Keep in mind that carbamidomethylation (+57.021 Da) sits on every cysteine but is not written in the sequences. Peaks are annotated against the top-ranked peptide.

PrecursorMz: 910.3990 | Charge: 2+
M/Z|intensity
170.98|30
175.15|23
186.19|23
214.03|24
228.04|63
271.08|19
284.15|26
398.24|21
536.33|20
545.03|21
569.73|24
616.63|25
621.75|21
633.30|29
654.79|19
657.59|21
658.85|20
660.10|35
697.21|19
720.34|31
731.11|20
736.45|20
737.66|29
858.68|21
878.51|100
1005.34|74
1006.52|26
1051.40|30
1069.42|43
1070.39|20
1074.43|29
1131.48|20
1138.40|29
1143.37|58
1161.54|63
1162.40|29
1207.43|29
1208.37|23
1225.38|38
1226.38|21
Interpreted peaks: none
Proposed peptides: unidentified
Precursor neutral mass: 1818.783 Da

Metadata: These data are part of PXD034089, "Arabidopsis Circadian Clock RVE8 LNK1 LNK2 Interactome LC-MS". The biological source of the sample is Arabidopsis thaliana. 5 g seedling tissue; anti-FLAG IP then His/NTA purification (HFC baits) or GFP-TRAP (COR27/28); on-bead trypsin digestion, C18 cleanup; 2 h gradient on 75 µm x 50 cm PepMap C18, Orbitrap Fusion Lumos DDA with HCD/ion trap MS2. Which instrument? Orbitrap Fusion Lumos. Low-resolution MS/MS; allow 0.5 m/z on fragment masses.